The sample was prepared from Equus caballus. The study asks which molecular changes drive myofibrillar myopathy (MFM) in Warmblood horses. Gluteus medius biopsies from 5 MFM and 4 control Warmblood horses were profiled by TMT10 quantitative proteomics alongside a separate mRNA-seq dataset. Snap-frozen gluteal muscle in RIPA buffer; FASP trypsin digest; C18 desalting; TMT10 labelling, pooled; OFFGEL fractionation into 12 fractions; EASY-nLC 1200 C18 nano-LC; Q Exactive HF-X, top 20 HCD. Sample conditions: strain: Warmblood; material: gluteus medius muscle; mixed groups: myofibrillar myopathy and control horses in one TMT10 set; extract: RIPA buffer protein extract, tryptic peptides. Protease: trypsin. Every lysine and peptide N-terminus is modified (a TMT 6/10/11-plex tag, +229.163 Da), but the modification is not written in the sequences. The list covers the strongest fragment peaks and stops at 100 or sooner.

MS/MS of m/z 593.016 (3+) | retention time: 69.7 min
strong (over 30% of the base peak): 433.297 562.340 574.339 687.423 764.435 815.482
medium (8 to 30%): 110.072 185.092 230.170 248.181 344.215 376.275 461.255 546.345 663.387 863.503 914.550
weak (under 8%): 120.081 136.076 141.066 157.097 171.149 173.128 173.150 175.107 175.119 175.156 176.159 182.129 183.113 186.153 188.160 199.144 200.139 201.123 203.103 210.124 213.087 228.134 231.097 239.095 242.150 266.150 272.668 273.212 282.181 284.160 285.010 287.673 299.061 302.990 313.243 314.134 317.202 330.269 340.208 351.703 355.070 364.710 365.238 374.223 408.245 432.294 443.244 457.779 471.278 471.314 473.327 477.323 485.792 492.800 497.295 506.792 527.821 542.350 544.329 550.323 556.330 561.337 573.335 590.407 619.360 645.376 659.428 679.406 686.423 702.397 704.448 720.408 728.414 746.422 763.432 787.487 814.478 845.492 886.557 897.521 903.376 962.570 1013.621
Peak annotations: 376.28 y1 +K; 433.30 y2 +G; 562.34 y3 +E; 663.39 y4 +T; 764.44 y5 +T; 863.50 y6 +V; 962.57 y7 +V; 317.20 b1 +S; 374.22 b2 +G; 461.26 b3 +S; 574.34 b4 +L; 687.42 b5 +I; 815.48 b6 +Q; 914.55 b7 +V; 1013.62 b8 +V; 544.33 y3-H2O; 272.67 y3-H2O^2; 645.38 y4-H2O; 746.42 y5-H2O; 845.49 y6-H2O; 443.24 b3-H2O; 556.33 b4-H2O; 897.52 b7-NH3; 546.35 a4; 659.43 a5; 787.49 a6; 886.56 a7; 171.15 internal VV-CO; 173.13 internal SL-CO; 175.11 internal TT-CO; 183.11 internal SL-H2O; 185.09 internal TT-H2O; 199.14 internal VV; 200.14 internal QV-CO; 201.12 internal SL; 203.10 internal TT; 213.09 internal TE-H2O; 228.13 internal QV; 231.10 internal TE; 242.15 internal IQ; 230.17 tag ion
Ranking:
  SGSLIQVVTTEGK - 0.99
Modifications: only the fixed ones
Cleavages seen: 12 of 12
Protein: Dihydropteridine reductase (QDPR, A0A9L0RIL5)
Species: Equus caballus
Precursor neutral mass: 1776.026 Da
Order not shown by the fragments: none